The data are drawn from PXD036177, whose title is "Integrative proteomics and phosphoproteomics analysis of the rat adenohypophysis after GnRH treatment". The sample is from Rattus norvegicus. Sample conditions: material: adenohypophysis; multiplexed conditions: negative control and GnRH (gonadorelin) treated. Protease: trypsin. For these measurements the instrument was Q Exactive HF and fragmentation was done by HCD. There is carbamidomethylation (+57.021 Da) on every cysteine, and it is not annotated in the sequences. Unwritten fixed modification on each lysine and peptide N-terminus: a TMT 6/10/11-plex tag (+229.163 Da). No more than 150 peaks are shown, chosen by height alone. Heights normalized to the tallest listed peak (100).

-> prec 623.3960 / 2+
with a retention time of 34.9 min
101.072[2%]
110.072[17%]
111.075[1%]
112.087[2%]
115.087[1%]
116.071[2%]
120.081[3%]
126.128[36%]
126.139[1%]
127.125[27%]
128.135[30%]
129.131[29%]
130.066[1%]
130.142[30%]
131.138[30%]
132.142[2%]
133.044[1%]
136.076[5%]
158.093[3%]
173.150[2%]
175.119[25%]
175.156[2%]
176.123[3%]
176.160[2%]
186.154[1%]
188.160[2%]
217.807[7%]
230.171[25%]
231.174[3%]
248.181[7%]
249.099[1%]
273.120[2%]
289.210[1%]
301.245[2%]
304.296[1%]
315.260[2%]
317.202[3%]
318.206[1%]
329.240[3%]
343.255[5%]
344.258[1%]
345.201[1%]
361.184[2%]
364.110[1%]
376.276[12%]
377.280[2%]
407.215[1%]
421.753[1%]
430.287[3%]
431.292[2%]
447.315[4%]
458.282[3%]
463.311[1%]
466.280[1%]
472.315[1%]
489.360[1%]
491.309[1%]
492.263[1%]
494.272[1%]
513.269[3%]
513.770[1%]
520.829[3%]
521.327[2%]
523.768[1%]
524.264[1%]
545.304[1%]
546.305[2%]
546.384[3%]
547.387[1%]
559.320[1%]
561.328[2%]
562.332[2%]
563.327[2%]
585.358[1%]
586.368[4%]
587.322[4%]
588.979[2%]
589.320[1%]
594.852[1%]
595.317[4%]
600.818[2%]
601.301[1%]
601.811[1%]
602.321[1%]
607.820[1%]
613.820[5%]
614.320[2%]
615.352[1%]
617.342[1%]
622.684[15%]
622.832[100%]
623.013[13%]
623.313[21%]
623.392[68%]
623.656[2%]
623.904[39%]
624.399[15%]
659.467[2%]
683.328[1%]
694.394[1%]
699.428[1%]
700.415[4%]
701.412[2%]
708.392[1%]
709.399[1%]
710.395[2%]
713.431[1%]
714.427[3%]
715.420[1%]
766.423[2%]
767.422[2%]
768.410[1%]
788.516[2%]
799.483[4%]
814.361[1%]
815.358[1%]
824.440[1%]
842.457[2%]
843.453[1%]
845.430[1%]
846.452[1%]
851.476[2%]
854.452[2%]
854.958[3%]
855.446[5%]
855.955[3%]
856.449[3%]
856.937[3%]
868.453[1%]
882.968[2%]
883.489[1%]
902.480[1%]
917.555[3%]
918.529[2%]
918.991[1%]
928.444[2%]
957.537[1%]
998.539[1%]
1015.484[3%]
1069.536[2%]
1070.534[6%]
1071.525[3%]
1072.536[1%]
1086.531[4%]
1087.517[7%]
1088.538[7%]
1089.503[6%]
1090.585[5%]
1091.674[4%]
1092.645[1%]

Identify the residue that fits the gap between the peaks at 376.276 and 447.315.
It works out to 71.039, which fits alanine (A) (residue mass 71.037).

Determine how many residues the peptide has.
7 amino acid residues.

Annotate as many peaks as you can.
376.276 is y1 +K | 447.315 is y2 +A | 546.384 is y3 +V | 659.467 is y4 +I | 788.516 is y5 +E | 917.555 is y6 +E | 329.240 is b1 +V | 458.282 is b2 +E | 587.322 is b3 +E | 700.415 is b4 +I | 799.483 is b5 +V | 301.245 is a1 | 430.287 is a2 | 230.171 is tag ion | 126.128 is tag reporter | 127.125 is tag reporter | 128.135 is tag reporter | 129.131 is tag reporter | 130.142 is tag reporter | 131.138 is tag reporter | 132.142 is tag reporter isotope | 231.174 is tag ion isotope | 377.280 is y1 isotope | 547.387 is y3 isotope | 701.412 is b4 isotope

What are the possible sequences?
VEEIVAK
Assignment confidence: probable
Not ruled out: VEELVAK - outside chance
I/L variants: identical fragment masses.

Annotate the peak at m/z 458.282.
m/z 458.282, ion b2, the first 2 residues (VE), charge 1+.

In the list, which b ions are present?
b1, b2, b3, b4 and b5.

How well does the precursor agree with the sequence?
Calc. m/z 623.3946, error +2.3 ppm.